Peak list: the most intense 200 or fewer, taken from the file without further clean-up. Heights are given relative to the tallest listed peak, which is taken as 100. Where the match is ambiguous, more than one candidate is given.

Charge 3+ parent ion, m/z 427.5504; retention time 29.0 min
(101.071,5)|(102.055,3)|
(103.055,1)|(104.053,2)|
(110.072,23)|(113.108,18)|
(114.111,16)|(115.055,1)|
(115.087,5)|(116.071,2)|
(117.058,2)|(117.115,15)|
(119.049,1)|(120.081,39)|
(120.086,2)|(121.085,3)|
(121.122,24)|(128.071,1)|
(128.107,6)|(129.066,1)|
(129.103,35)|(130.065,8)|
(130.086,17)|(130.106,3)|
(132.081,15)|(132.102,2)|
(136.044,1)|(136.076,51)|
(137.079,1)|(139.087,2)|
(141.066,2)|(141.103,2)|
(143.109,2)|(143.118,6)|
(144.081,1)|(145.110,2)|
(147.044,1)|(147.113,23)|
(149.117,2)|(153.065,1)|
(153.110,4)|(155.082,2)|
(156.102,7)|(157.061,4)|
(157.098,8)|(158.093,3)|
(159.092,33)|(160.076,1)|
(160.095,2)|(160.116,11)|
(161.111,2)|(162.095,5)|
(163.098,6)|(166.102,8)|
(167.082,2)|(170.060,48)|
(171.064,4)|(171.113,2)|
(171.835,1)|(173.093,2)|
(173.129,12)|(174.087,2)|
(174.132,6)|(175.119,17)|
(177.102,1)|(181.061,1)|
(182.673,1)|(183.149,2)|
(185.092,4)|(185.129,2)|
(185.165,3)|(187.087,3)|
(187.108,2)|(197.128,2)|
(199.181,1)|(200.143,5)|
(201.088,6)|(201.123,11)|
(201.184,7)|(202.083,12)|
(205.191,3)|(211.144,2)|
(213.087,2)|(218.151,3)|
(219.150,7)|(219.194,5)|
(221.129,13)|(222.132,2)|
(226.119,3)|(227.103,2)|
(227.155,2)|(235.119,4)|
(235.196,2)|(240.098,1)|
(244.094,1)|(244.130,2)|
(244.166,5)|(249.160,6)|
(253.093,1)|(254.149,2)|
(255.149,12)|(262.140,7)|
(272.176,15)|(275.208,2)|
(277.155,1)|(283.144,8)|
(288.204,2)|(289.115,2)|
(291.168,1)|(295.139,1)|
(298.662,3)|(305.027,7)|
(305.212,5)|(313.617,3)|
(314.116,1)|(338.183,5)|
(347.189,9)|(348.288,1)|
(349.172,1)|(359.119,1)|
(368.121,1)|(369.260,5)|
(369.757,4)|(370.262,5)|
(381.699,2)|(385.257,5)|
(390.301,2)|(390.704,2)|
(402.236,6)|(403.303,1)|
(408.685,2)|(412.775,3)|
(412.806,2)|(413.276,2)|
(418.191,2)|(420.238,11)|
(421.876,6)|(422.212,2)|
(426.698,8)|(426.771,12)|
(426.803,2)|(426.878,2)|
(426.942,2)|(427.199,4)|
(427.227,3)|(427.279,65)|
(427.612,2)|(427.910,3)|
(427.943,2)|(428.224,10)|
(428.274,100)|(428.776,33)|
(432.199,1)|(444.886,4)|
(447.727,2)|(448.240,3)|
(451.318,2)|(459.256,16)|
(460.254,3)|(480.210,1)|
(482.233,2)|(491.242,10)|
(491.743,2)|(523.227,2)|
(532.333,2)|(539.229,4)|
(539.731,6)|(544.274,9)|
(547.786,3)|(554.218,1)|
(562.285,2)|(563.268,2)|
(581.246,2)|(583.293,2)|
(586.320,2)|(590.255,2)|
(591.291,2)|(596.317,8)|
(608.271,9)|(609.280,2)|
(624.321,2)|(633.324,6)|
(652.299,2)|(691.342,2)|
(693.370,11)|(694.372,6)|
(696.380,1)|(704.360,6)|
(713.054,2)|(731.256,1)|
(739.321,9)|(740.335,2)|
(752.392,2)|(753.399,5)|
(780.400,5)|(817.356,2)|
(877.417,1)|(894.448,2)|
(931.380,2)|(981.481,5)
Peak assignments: y1 +K at 147.113, y2 +A at 218.151, y4 +PS at 402.236, y5 +G at 459.256, y6 +H at 596.317, y6++ at 298.662, y7 +P at 693.370, y7++ at 347.189, y8 +S at 780.400, y8++ at 390.704, y9 +N at 894.448, y9++ at 447.727, y10 +S at 981.481, y10++ at 491.242, y11++ +L at 547.786, y1-H2O at 129.103, y1-NH3 at 130.086, y2-NH3 at 201.123, y5-H2O++ at 221.129, y7-H2O++ at 338.183, y8-H2O++ at 381.699, y9-NH3 at 877.417, y10-H2O++ at 482.233, a2 at 272.176, prec-NH3+++ at 421.876, int. SNS at 289.115, immonium H at 110.072, immonium W at 159.092, y1-H2O isotope at 130.106, immonium W isotope at 160.095, prec-NH3+++ isotope at 422.212, y10++ isotope at 491.743, y7 isotope at 694.372
Call: WLSNSPHGPSAK
Est. probability: 99%
Theoretical neutral mass: 1279.6309 Da
Error: -1.2 ppm
Intensity explained: 23%
Protein: Ribosome biogenesis protein BRX1 homolog (BRIX1, Q8TDN6)
Taxon: Homo sapiens
Measured neutral mass: 1279.629 Da

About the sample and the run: The sample was sourced from Homo sapiens. Sample conditions: material: kidney tissue; method: LC-MS/MS, Q Exactive HF. Tandem mass spectra were obtained by HCD.